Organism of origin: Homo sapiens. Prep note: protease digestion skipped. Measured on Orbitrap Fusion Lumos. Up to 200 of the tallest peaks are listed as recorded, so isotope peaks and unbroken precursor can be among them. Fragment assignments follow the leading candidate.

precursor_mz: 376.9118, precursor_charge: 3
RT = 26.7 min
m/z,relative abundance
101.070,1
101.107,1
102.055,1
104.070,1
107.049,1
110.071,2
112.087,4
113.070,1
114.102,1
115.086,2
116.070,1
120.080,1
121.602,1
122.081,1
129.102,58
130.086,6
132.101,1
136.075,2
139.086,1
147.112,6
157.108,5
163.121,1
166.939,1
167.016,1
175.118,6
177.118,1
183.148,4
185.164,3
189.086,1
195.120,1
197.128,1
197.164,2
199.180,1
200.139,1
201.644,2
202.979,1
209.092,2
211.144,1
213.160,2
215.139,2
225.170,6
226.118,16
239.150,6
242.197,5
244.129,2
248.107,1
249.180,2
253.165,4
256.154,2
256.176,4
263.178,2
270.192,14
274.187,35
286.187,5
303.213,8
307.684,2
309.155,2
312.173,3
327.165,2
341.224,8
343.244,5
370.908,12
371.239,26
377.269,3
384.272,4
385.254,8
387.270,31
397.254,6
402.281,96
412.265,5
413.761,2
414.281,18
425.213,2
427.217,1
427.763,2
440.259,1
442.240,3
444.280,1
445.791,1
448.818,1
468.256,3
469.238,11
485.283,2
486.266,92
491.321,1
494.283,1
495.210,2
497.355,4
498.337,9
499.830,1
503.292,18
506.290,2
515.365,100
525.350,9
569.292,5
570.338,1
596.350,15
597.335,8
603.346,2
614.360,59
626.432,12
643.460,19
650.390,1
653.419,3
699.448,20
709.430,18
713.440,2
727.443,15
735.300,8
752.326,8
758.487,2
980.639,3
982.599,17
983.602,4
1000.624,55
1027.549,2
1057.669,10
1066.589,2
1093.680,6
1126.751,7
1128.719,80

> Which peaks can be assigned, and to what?
147.112 is y1 | 303.213 is y2 | 402.281 is y3 | 201.644 is y3(2+) | 515.365 is y4 | 643.460 is y5 | 758.487 is y6 | 270.192 is b2 | 371.239 is b3 | 486.266 is b4 | 614.360 is b5 | 307.684 is b5(2+) | 727.443 is b6 | 413.761 is b7(2+) | 129.102 is y1-18 | 130.086 is y1-17 | 286.187 is y2-17 | 384.272 is y3-18 | 385.254 is y3-17 | 497.355 is y4-18 | 498.337 is y4-17 | 626.432 is y5-17 | 253.165 is b2-17 | 177.118 is b3-18(2+) | 468.256 is b4-18 | 469.238 is b4-17 | 596.350 is b5-18 | 597.335 is b5-17 | 709.430 is b6-18 | 242.197 is a2 | 343.244 is a3 | 699.448 is a6 | 370.908 is parent-18(3+) | 1128.719 is parent | 185.164 is internal IV-28 | 197.128 is internal LT-18 | 213.160 is internal IV | 215.139 is internal LT | 244.129 is internal DK | 256.176 is internal VR | 101.107 is imm K | 112.087 is imm R-17

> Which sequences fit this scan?
RLTDKIVRK [0.99]

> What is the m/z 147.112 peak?
The peak at m/z 147.112 is assigned to y1, which represents the last residue (K), charge 1+.

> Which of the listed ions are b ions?
b2, b3, b4, b5, b6 and b7.

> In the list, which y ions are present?
y1, y2, y3, y4, y5 and y6.

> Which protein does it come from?
Dimethyladenosine transferase 1, mitochondrial (TFB1M, Q8WVM0), residues 42 to 50.